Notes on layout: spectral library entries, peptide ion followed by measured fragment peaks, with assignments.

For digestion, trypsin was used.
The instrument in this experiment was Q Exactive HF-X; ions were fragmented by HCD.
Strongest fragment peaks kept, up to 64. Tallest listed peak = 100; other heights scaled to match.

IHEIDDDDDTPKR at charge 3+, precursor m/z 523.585
102.0566 8 Imm-E
110.0729 11 Imm-H
129.1039 9
136.0773 8
166.0629 8
174.0898 4
175.1212 14 y1
183.1149 5
200.6390 3 y3++
201.1258 77
202.0851 6
215.1417 6
216.9173 3
223.1575 3 a2
226.0850 4
229.1211 60
234.1257 5
238.1213 5
244.0959 5
244.1678 3
246.1593 12
250.1215 18
251.1520 12 b2
261.1590 3
278.1158 4
308.6770 3 y5++
343.1638 7
345.2285 22
380.1975 4 b3
400.2109 4
400.2707 10 y3
400.7059 3
414.2277 6
430.1980 3
444.2955 5
480.2214 3
485.8890 21 y12+++
492.2097 7
495.2342 3
501.3203 44 y4
514.2656 3
515.2718 3
538.7323 4 y9++
590.3388 4
595.2762 5 y10++
605.2967 5
616.3492 28 y5
650.7938 4 y11-H2O++
676.3352 6
681.3316 4
703.3823 33
713.3605 3 y6-H2O
768.3646 15
799.4183 5
800.3995 12
803.4177 4
805.3779 3
817.4258 100
928.4617 6
929.4476 9
941.4133 3
946.4701 19
957.4373 5
1076.4645 5 y9
Conf.: firm

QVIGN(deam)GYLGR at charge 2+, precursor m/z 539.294
101.0725 8 a1
102.0565 5
104.0546 18
110.0731 11
120.0826 99
129.1041 16
130.0882 8
136.0775 32 Imm-Y
147.1149 14
157.1357 5
175.0930 9
175.1212 17 y1
182.1312 20
183.1155 16
185.1677 9
187.1469 8
200.1421 29 a2
201.1259 21
203.0875 5
203.1208 17
210.1269 14 b2-H2O
213.1627 8
215.1414 6
218.1530 8
228.1375 12 b2
229.1209 14
232.1437 5 y2
233.1679 67
251.1244 9
251.1537 14
261.1631 22
262.1548 6
265.1223 8
286.1443 6 int. IGN(deam)
287.1546 12
293.1172 8
300.9255 5
304.1797 5
319.1152 5
345.2289 6 y3
363.2036 6
380.1958 8
388.2129 5
426.2764 7
451.2360 6
490.2992 22
522.2769 8
526.2693 32
530.2892 20 parent-H2O++
537.2729 5
561.3101 10
565.3168 26 y5
608.3125 11
655.3133 30
663.3394 7
680.3432 8 y6
712.3785 5
721.3944 7
737.3667 36 y7
775.4214 14
818.3785 100
850.4504 51 y8
931.4633 12
979.4674 6
Conf.: firm